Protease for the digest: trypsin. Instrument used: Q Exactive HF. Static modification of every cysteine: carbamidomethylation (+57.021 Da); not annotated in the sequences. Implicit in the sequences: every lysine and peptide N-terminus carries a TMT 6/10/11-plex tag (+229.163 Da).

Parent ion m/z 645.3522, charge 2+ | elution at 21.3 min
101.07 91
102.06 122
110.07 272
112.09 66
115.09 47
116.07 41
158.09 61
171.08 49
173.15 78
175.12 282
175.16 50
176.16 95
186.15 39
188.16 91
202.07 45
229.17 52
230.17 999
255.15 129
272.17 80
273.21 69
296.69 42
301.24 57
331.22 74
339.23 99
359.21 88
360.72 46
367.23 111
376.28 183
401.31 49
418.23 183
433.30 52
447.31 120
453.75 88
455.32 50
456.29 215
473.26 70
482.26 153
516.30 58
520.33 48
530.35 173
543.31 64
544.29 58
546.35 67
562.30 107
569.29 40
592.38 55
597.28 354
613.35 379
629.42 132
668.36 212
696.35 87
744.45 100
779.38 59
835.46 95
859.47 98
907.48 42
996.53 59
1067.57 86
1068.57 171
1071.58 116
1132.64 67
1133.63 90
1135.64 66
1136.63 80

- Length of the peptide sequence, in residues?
  7 residues.

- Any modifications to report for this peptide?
  Yep: oxidation on M5.

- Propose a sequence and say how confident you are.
  HDDVM(ox)AK
Match confidence: very high
Not ruled out: n/a

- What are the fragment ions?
  110.07 is imm. H | 230.17 is intact tag | 339.23 is a1 | 367.23 is b1 | 376.28 is y1 | 447.31 is y2 | 482.26 is b2 | 530.35 is y3-CH4SO | 569.29 is a3 | 597.28 is b3 | 613.35 is prec-CH4SO++ | 629.42 is y4-CH4SO | 668.36 is a4 | 696.35 is b4 | 744.45 is y5-CH4SO | 779.38 is b5-CH4SO | 859.47 is y6-CH4SO

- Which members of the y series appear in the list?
  y1 and y2.

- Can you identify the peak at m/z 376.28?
  m/z 376.28 = y1; the last residue (K), charge 1+.

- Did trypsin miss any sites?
  Zero.